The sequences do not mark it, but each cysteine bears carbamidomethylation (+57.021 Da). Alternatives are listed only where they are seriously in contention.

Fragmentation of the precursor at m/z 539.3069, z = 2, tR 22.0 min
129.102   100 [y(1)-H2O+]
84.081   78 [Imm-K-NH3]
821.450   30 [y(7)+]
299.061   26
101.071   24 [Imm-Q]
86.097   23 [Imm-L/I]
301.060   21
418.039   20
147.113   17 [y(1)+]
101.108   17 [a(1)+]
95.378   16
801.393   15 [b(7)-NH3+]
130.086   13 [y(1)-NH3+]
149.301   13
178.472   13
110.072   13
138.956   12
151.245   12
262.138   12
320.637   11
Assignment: KQGQFQTLK, probability 90%
Elemental formula: C48H80N14O14; Precursor mass error: +1.3 ppm; Matched intensity: 65%; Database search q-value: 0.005; From protein: Coproporphyrinogen III oxidase (BATR1942_02695, A0ABM5LUM5); Protein positions: 223-231; Measured neutral mass: 1076.599 Da; Residues whose order the peaks leave open: K1-Q2, G3-L8

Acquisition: The analysed material came from Bacillus atrophaeus ATCC 9372. Sample conditions: strain: ATCC 9372; material: spores; extract: SDS-PAGE single band, trypsin digest. Protein cleavage by trypsin. The spectra were recorded on Q Exactive HF.